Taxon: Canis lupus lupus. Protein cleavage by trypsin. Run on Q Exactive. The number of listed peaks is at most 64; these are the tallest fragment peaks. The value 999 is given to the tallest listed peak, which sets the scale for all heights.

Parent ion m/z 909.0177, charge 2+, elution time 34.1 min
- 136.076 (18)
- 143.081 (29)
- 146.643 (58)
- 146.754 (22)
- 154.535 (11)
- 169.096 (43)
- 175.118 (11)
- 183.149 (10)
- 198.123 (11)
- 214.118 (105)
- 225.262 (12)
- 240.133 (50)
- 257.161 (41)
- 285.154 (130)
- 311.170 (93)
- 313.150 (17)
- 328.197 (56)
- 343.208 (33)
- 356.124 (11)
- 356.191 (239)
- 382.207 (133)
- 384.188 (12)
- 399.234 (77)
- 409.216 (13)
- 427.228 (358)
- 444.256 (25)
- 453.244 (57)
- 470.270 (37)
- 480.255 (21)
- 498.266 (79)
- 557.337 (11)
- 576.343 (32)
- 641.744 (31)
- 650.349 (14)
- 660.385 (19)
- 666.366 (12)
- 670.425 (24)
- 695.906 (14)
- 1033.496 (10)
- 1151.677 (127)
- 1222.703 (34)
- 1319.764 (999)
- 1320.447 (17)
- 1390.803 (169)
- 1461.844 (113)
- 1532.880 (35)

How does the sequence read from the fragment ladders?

The precursor ion at m/z 909.0177 carries charge 2+, so its neutral mass is 1816.021 Da.

y ions in order from the C-terminus, measured from water plus a proton (19.018):
y1 175.118: +156.100 = R
y3 343.208: +168.090 = a gap that may be A + P (this step gives no order)
y4 444.256: +101.048 = T
y5 557.337: +113.081 = L/I
y6 670.425: +113.088 = L/I
y ion 1151.677: +481.252 = a stretch of undetermined residues
y ion 1222.703: +71.026 = A
y ion 1319.764: +97.061 = P
y ion 1390.803: +71.039 = A
y ion 1461.844: +71.041 = A
y ion 1532.880: +71.036 = A
Remainder from the last y ion to MH+: 284.15 = a gap that may be Q + R (this step gives no order)

The b series is read from the N-terminus and starts from a proton (1.007):
b2 143.081: +142.074 = tentatively A + A
b3 214.118: +71.037 = A
b4 285.154: +71.036 = A
b5 356.191: +71.037 = A
b6 427.228: +71.037 = A
b7 498.266: +71.038 = A
b9 666.366: +168.100 = a gap that may be A + P (this step gives no order)

Combined: [gap 142.074]AAAAAPA[gap 481.252]LLT[gap 168.090]R. These steps give only the mass of each gap. Any L could be I.

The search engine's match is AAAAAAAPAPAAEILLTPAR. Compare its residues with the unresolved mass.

- AA: calculated 142.074, observed 142.074
- PAAEI: calculated 481.254, observed 481.252
- PA: calculated 168.090, observed 168.090
The peptide's calculated mass is 1816.021 Da.

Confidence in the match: 99%
Peak assignments:
  1319.764 y13
  427.228 b6
  356.191 b5
  1390.803 y14
  285.154 b4
  1151.677 y11
  1461.844 y15
  214.118 b3
  311.170 internal-AAAP
  498.266 b7
  399.234 a6
  328.197 a5
  240.133 internal-AAP
  169.096 internal-AP
  257.161 a4
  470.270 a7
  1532.880 y16
  1222.703 y12
  343.208 y3
  576.343 y11^2+
  143.081 b2
  444.256 y4
  670.425 y6
  480.255 b7-18
  660.385 y13^2+
  695.906 y14^2+
  409.216 b6-18
  666.366 b9
  175.118 y1
  557.337 y5